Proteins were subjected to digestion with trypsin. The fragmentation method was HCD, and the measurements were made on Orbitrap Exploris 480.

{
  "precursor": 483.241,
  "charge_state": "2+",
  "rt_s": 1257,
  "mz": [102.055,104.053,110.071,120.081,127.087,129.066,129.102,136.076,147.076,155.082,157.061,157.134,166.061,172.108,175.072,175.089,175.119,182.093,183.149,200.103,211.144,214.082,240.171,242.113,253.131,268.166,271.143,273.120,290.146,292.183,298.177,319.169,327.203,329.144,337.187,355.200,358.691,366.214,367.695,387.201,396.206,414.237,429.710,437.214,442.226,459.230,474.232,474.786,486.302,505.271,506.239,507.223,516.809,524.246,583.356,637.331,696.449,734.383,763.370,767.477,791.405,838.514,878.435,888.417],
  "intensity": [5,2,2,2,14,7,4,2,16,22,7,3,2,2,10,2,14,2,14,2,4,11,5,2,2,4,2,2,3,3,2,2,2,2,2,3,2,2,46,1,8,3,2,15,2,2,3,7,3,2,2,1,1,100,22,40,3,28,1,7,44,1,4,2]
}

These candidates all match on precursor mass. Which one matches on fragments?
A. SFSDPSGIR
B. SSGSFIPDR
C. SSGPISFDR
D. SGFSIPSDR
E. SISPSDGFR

SSGPISFDR, listed as C.

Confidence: confident
Ions assigned: 175.119: y1; 290.146: y2; 437.214: y3; 524.246: y4; 637.331: y5; 319.169: y5²⁺; 734.383: y6; 367.695: y6²⁺; 791.405: y7; 396.206: y7²⁺; 878.435: y8; 175.072: b2; 329.144: b4; 442.226: b5; 273.120: y2-NH3; 506.239: y4-H2O; 507.223: y4-NH3; 358.691: y6-H2O²⁺; 387.201: y7-H2O²⁺; 157.061: b2-H2O; 214.082: b3-H2O; 147.076: a2; 414.237: a5; 474.232: parent-H2O²⁺; 127.087: int. GP-CO; 155.082: int. GP; 183.149: int. PI-CO; 211.144: int. PI; 242.113: int. SGP; 268.166: int. GPI; 298.177: int. PIS; 355.200: int. SGPI; 120.081: imm. F
Further peaks fit a co-eluting peptide: QAALPPLTR [z=2] - 200.103: b2; 271.143: b3; 486.302: y4; 583.356: y5; 767.477: y7; 838.514: y8